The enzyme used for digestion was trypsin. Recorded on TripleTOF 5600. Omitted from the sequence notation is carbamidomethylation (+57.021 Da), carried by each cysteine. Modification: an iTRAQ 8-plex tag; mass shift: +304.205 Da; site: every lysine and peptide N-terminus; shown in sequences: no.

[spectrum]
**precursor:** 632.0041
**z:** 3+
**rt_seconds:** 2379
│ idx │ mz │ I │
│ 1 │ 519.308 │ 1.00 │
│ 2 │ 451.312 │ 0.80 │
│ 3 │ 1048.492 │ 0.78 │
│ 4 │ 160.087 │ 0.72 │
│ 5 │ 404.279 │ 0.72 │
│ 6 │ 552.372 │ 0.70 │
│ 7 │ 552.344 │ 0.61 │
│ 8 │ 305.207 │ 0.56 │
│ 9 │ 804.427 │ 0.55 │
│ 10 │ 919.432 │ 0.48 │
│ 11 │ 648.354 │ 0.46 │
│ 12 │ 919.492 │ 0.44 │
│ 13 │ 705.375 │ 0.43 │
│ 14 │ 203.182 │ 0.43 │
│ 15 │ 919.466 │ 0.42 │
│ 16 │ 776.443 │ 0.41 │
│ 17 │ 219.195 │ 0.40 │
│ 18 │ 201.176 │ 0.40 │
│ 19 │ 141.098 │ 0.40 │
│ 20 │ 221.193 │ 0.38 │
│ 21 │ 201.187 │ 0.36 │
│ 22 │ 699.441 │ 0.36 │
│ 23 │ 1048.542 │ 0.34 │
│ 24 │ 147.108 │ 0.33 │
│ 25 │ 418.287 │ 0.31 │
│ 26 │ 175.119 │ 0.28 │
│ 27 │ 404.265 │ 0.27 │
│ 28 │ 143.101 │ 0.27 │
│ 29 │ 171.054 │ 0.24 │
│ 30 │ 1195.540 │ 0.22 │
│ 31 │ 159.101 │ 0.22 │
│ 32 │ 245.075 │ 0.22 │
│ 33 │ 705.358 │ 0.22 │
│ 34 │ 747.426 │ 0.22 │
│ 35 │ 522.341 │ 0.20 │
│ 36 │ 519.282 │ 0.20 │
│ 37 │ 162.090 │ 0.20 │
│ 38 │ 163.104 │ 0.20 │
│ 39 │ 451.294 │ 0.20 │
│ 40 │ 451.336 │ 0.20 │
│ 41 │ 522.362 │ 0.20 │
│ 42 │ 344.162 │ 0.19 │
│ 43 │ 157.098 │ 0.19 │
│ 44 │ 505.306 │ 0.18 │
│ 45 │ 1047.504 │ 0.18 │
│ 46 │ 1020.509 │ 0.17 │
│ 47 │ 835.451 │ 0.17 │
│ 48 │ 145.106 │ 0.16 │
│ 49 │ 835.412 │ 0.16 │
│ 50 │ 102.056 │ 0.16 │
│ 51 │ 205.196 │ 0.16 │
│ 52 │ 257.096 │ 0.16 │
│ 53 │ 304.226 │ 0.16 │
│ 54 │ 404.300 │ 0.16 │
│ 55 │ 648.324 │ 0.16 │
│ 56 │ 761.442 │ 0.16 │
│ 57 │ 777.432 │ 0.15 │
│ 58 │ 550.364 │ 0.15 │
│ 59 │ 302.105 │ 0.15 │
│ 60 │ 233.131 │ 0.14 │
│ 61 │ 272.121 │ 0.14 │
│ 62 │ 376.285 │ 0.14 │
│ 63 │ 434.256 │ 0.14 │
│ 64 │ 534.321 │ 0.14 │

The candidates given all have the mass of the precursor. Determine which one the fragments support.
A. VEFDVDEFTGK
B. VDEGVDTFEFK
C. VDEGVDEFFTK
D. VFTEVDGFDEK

Candidate C: VDEGVDEFFTK. Matched b and y ions: 2 for A, 8 for B, 10 for C and 2 for D.

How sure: confident
Marked peaks: 102.056 [E immonium], 376.285 [a1], 404.279 [b1], 451.312 [y1], 519.308 [b2], 552.372 [y2], 648.354 [b3], 699.441 [y3], 705.375 [b4], 776.443 [a5], 804.427 [b5], 919.466 [b6], 1020.509 [a7], 1048.492 [b7]